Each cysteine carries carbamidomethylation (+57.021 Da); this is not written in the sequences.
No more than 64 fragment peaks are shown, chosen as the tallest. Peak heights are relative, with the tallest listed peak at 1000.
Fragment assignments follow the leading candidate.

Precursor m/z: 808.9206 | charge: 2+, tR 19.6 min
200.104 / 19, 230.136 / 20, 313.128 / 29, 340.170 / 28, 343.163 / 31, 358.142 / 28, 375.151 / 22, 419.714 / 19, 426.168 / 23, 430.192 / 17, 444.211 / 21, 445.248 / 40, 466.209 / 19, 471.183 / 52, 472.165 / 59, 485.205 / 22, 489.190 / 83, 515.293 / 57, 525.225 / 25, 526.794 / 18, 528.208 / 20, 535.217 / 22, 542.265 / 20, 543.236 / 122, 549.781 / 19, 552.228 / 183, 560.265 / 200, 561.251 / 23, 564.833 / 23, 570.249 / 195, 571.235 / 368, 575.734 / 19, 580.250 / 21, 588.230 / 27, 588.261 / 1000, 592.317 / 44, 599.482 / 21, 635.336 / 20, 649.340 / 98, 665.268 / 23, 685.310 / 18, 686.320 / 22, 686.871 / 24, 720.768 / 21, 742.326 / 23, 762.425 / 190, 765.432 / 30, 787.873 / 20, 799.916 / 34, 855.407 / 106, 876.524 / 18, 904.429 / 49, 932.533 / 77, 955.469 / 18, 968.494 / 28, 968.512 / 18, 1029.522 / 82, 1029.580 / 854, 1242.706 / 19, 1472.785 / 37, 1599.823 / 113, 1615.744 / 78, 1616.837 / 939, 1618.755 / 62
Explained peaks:
* 445.248 = y5
* 592.317 = y6
* 649.340 = y7
* 762.425 = y8
* 932.533 = y10
* 1029.580 = y11
* 515.293 = y11++
* 564.833 = y12++
* 1242.706 = y13
* 1472.785 = y15
* 375.151 = b4
* 489.190 = b5
* 588.261 = b6
* 685.310 = b7
* 742.326 = b8
* 855.407 = b9
* 968.512 = b10
* 471.183 = b5-H2O
* 472.165 = b5-NH3
* 570.249 = b6-H2O
* 571.235 = b6-NH3
* 560.265 = a6
* 799.916 = precursor-H2O++
* 1616.837 = precursor
* 200.104 = GAA internal
* 343.163 = ENV internal
Peptide call: SGTENVPGIIGFGAAAR, probability 99%
PTMs: none
Elemental formula: C70H113N21O23
Calculated monoisotopic mass: 1615.8318 Da
Precursor error: -3.2 ppm
Backbone bonds with an ion: 10 of 16
Source protein: cysteine desulfurase (Amuc_0470, B2UNT8)
Location: 226-242
Organism: Akkermansia muciniphila
Precursor neutral mass: 1615.827 Da
Residues the ladder does not order: S1-G2, T3-E4, G13-R17

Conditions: The sample was sourced from Akkermansia muciniphila ATCC BAA-835. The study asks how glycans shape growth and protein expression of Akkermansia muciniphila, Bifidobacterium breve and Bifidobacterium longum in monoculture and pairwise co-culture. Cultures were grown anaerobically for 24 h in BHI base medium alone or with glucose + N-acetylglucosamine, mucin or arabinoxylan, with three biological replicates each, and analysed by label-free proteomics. Conditions of this sample: strain: ATCC BAA-835; treatment: monoculture; medium: BHI base medium; material: cell pellet; time: 24 h. Digestion: trypsin. Acquisition was done on timsTOF Pro.